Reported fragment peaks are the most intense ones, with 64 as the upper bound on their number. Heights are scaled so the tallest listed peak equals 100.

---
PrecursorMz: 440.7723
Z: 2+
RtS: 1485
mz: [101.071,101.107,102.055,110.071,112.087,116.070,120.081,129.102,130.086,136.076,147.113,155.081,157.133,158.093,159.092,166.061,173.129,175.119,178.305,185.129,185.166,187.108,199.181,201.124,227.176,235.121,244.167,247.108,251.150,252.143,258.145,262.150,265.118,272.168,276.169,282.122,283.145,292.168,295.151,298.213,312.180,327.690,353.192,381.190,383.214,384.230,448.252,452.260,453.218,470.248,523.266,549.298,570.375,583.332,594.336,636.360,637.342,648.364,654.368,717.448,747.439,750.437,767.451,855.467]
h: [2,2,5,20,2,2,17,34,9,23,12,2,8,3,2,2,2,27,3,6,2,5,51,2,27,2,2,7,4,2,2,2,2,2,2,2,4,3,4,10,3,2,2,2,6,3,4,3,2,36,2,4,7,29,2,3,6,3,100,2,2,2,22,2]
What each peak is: y1 +R (175.12), y2 +H (312.18), y3 +A (383.21), y4 +S (470.25), y5 +L (583.33), y5^2 (292.17), y6 +A (654.37), y6^2 (327.69), y7 +L (767.45), y7^2 (384.23), b2 +IL (227.18), b3 +A (298.21), y1-17 (158.09), y2-17 (295.15), y4-17 (453.22), y6-18 (636.36), y6-17 (637.34), a2 (199.18), internal-LA-28 (157.13), internal-LS-28 (173.13), internal-LA (185.13), internal-LS (201.12), immonium H (110.07), immonium R-17 (112.09)
First choice: ILALSAHR - 0.99
Calculated monoisotopic mass: 879.5290 Da
Mass error: +1.1 ppm
Backbone bonds with an ion: 7 of 7
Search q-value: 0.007
Neutral mass: 879.530 Da

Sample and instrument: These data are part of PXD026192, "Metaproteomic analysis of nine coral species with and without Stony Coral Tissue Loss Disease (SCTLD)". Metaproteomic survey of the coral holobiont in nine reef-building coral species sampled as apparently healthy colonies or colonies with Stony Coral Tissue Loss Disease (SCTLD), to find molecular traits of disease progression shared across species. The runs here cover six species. Recorded for this sample: organism: Meandrina meandrites; material: coral nubbin (tissue with skeleton). Enzymatic digestion was performed using trypsin. The mass spectrometer used for acquisition was Orbitrap Fusion Lumos.